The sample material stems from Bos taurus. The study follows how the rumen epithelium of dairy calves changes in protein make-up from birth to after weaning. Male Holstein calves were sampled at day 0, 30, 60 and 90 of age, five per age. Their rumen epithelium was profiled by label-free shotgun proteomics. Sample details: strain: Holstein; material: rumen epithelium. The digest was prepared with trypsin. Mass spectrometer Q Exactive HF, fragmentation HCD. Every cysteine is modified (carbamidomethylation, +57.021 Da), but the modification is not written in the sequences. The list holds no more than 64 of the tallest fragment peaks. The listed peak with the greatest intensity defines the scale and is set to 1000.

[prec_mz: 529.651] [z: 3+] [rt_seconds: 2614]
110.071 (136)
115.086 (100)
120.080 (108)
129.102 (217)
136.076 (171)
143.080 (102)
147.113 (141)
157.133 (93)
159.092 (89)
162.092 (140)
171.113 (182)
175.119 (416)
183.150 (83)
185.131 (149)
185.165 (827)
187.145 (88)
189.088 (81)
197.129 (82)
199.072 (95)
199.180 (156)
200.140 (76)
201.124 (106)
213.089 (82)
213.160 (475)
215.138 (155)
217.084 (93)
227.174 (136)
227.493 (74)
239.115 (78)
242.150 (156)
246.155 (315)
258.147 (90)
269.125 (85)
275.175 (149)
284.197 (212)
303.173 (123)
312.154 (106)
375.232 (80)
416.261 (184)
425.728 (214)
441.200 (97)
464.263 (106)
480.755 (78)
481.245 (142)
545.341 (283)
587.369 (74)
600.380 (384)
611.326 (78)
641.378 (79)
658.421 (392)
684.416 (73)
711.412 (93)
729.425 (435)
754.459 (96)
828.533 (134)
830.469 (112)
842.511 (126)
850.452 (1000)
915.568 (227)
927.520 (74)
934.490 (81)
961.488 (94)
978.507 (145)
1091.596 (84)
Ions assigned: y1 = 175.119, y2 = 246.155, y5 = 611.326, y8 = 850.452, y8^2+ = 425.728, y9 = 978.507, y10 = 1091.596, b2 = 213.160, y9-NH3 = 961.488, y9-H2O^2+ = 480.755, y9-NH3^2+ = 481.245, a2 = 185.165, internal-VAL = 284.197, Imm-H = 110.071
Best hit: IVVALLQPAAHLDAR
ID confidence: almost certain, 99%
Modifications: none; Elemental formula: C72H123N21O19; Protein: Annexin A9 (ANXA9, Q3ZC08); Protein positions: 106-120; Protein's organism: Bos taurus; Neutral mass: 1585.931 Da